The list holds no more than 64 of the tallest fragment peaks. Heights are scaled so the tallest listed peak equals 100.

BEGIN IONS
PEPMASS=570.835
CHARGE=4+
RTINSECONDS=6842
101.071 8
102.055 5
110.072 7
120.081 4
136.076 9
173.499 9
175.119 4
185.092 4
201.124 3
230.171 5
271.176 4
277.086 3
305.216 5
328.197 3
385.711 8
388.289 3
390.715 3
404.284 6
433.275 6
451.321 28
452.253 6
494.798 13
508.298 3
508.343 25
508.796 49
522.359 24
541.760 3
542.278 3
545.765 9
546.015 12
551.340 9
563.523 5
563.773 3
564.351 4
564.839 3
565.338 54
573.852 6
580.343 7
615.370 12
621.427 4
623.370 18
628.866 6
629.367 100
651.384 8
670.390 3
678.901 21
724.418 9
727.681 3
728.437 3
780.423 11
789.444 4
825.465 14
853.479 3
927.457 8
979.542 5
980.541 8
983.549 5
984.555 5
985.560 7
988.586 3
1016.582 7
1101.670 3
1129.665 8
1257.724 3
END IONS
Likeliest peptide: [TMTpro]-RPNSGSLIQVVTTDGK[TMTpro] - firm, 99%
Modifications: a TMTpro tag on the N-terminus and a TMTpro tag on K16; Monoisotopic mass: 2279.3094 Da; Matched intensity: 59%; Bond coverage: 10 of 15; Protein: Dihydropteridine reductase (Qdpr, Q8BVI4); Measured neutral mass: 2279.311 Da; Order taken from the database: R1-S6
Fragment assignments: {"y1": 451.321, "y2": 508.343, "y3": 623.370, "y4": 724.418, "y5": 825.465, "b6^2": 452.253, "b7": 1016.582, "b7^2": 508.796, "b8": 1129.665, "b8^2": 565.338, "b9": 1257.724, "b9^2": 629.367, "b10^2": 678.901, "b11^2": 728.437, "b2-17^2": 271.176, "b3-17^2": 328.197, "b10-17^2": 670.390, "a7": 988.586, "a8": 1101.670, "int. SL": 201.124, "immonium Q": 101.071, "tag ion": 305.216}
Looks chimeric with: [TMTpro]-QFAEM[Oxidation]YVAK[TMTpro], 3+, precursor 570.98. Ions: y2 522.359, b2 580.343, y3 621.427, b3 651.384, b4 780.423, b5 927.457

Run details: Species of origin: Mus musculus. Proteolysis was carried out with trypsin. Acquisition: HCD on Orbitrap Fusion.